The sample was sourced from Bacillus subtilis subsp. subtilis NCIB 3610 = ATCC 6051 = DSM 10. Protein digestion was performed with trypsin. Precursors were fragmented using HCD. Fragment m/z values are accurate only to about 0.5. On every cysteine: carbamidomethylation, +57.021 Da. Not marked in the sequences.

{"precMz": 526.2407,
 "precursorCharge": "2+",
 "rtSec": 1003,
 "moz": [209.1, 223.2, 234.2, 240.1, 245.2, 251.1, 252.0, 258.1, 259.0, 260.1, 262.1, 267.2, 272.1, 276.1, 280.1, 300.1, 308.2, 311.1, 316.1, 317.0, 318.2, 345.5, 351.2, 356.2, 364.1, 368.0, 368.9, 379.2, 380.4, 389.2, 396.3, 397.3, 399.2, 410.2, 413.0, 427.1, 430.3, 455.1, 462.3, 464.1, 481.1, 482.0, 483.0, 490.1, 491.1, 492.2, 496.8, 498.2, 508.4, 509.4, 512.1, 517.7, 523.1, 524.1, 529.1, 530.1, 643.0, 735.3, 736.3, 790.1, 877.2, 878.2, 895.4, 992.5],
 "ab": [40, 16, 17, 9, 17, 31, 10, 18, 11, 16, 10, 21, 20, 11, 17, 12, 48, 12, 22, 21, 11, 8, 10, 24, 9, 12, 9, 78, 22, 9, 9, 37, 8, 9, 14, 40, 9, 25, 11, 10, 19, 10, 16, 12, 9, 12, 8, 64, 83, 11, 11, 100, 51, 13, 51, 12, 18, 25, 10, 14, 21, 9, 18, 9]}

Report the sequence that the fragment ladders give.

The precursor sits at m/z 526.2407 with charge 2+, so the neutral mass is 1050.467 Da.

y series, read from the C-terminus, starting from water plus a proton (19.018):
y? 523.1: +504.1 = a stretch of undetermined residues
y? 735.3: +212.2 = a mass that would fit D + P, or L/I + V
y? 895.4: +160.1 = C(+57.02)
Step from the last y ion to MH+: 156.1 = R

From the N-terminus, the b series, with one proton (1.007) as its origin:
b2 317.0: +316.0 = a mass that would fit C(+57.02) + R
b4 529.1: +212.1 = a mass that would fit D + P, or L/I + V
b5 643.0: +113.9 = N
b6 790.1: +147.1 = F
b7 877.2: +87.1 = S
From the last b ion to the whole peptide (MH+, less water): 156.3 = R

Together the steps give RC[212.1]NFSR, with each open stretch written as its mass.

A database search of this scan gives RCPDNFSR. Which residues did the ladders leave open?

212.1 = PD (calculated 212.080)
Whole peptide: calculated 1050.467 Da, measured 1050.467.

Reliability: confident, 99%
Identified fragments:
  262.1 y2 or y4^2
  300.1 b2-17
  317.0 b2
  523.1 y4
  524.1 y4 iso1
  529.1 b4
  530.1 b4 iso1
  643.0 b5
  735.3 y6
  736.3 y6 iso1
  790.1 b6
  877.2 b7
  895.4 y7